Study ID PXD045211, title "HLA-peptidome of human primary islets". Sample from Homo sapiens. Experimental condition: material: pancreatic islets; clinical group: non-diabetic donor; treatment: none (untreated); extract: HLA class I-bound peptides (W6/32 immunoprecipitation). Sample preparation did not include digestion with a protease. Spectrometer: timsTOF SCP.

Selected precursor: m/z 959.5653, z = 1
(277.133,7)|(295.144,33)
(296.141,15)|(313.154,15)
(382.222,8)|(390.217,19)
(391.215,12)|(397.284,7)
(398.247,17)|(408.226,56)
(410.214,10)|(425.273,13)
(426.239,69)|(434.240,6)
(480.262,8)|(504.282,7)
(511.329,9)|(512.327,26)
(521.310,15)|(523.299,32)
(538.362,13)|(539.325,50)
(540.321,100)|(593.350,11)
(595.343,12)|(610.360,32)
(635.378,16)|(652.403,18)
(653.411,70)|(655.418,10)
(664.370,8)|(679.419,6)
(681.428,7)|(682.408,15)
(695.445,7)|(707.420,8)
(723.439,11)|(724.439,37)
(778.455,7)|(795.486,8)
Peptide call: NPTLILAAF
How sure: confident
Modified residues: none
Theoretical neutral mass: 958.5488 Da
Error: +9.6 ppm
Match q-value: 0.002
Source protein: Procathepsin L (CTSL, P07711)
Protein's organism: Homo sapiens
Stretches of unproven order: N1-T3, A7-F9
Fragment annotation: 313.154 [b3]; 426.239 [b4]; 539.325 [b5]; 652.403 [b6]; 408.226 [b4-H2O]; 521.310 [b5-H2O]; 635.378 [b6-NH3]; 398.247 [a4]; 511.329 [a5]; 538.362 [int. PTLIL]